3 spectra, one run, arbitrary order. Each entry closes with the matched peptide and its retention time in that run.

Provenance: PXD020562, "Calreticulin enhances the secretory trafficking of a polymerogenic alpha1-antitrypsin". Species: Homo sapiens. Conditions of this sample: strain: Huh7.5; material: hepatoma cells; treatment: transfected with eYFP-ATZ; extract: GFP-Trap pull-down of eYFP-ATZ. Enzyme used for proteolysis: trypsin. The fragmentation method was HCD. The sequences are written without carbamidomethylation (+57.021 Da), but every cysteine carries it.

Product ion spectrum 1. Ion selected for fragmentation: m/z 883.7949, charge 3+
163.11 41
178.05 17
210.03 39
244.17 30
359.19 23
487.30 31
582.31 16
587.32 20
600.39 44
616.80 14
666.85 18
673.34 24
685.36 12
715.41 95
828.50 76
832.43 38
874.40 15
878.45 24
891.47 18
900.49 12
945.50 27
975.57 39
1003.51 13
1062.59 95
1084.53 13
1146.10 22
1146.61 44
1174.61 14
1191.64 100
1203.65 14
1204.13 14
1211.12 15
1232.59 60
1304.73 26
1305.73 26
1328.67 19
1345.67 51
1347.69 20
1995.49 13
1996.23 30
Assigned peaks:
- y2, 244.17
- y4, 487.30
- y5, 600.39
- y6, 715.41
- y7, 828.50
- y8, 975.57
- y10, 1191.64
- y11, 1304.73
- y21++, 1146.10
- b3, 359.19
- b7, 685.36
- b8, 832.43
- b12, 1232.59
- b12++, 616.80
- b13, 1345.67
- b13++, 673.34
- y10-NH3, 1174.61
- y10-H2O++, 587.32
- y16-H2O++, 900.49
- y21++ M+1, 1146.61
- y11 M+1, 1305.73
Match: KTEPATGFIDGDLIESFLDISRPK
Match probability: 99%
Competing matches: none in contention
Recorded at 138.1 min

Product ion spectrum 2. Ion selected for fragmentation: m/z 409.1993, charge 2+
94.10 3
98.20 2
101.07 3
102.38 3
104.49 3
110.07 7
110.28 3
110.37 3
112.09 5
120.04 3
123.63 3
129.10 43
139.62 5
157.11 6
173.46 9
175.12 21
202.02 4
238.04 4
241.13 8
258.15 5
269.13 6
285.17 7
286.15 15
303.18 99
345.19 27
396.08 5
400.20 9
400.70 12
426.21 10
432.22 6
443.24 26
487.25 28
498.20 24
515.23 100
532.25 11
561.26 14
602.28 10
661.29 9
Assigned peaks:
- y1, 175.12
- y2, 303.18
- y5, 532.25
- b2, 286.15
- b4, 400.20
- b5, 515.23
- y1-H2O, 157.11
- y2-H2O, 285.17
- b2-NH3, 269.13
- b5-NH3, 498.20
- Q immonium, 101.07
- R-NH3 immonium, 112.09
Match: REGGDQR
Match probability: 99%
Competing matches: none in contention
Recorded at 19.9 min

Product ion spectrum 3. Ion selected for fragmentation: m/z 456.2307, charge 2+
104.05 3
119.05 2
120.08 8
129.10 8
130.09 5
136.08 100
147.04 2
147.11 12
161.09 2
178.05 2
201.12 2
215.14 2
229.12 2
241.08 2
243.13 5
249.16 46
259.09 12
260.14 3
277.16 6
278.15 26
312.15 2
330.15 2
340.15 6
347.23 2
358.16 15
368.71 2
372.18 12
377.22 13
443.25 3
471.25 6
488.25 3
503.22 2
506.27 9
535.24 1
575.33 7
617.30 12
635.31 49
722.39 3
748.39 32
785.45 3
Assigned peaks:
- y1, 147.11
- y2, 278.15
- y3, 377.22
- y4, 506.27
- y5, 635.31
- y6, 748.39
- b2, 277.16
- b4, 535.24
- y1-H2O, 129.10
- y1-NH3, 130.09
- y2-H2O, 260.14
- y4-H2O, 488.25
- y5-H2O, 617.30
- a2, 249.16
- int. EV-CO, 201.12
- int. LE-CO, 215.14
- int. EV, 229.12
- int. EE-H2O, 241.08
- int. LE, 243.13
- int. EE, 259.09
- int. EEV-H2O, 340.15
- int. EEV, 358.16
- int. LEE, 372.18
- int. LEEV, 471.25
- M immonium, 104.05
- Y immonium, 136.08
Match: YLEEVMK
Match probability: 99%
Competing matches: none in contention
Recorded at 69.4 min